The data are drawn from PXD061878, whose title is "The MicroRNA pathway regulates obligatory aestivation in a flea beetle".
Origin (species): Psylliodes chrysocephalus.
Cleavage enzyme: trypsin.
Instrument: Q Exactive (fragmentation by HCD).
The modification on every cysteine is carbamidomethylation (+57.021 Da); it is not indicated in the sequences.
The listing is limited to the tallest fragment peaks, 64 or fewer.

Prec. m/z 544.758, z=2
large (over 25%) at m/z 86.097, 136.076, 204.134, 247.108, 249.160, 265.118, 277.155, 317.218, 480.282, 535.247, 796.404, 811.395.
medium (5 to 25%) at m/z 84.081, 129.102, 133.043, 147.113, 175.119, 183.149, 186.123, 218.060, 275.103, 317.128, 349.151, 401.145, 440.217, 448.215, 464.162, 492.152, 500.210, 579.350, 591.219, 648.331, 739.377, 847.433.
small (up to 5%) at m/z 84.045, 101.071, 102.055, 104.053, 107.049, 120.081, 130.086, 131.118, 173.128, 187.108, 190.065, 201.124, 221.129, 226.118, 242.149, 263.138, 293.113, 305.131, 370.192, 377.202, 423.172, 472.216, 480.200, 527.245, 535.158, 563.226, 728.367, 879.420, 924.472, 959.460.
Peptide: EYGCVYLGK 0.99
Modified residues: only the fixed ones; Formula: C49H73N11O15S; Cleavages seen: 8 of 8; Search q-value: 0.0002; Protein match: Staphylococcal nuclease domain-containing protein 1 (PSYICH_LOCUS7864, A0A9P0CYG5); Location: 96-104; Species: Psylliodes chrysocephalus; Measured neutral mass: 1087.501 Da
Fragment assignments: 84.045 (immonium E-H2O) | 84.081 (immonium K-NH3) | 86.097 (immonium L/I) | 102.055 (a_1) | 129.102 (y_1-H2O) | 130.086 (y_1-NH3) | 133.043 (immonium C(cam)) | 136.076 (immonium Y) | 147.113 (y_1) | 186.123 (y_2-H2O) | 187.108 (y_2-NH3) | 190.065 (int GC-CO) | 204.134 (y_2) | 218.060 (int GC) | 249.160 (int YL-CO) | 263.138 (int VY) | 265.118 (a_2) | 275.103 (b_2-H2O) | 277.155 (int YL) | 293.113 (b_2) | 317.128 (int GCV) | 317.218 (y_3) | 370.192 (y_6(2+)) | 423.172 (int CVY) | 480.282 (y_4) | 492.152 (b_4-H2O) | 579.350 (y_5) | 591.219 (b_5-H2O) | 739.377 (y_6) | 796.404 (y_7) | 959.460 (y_8)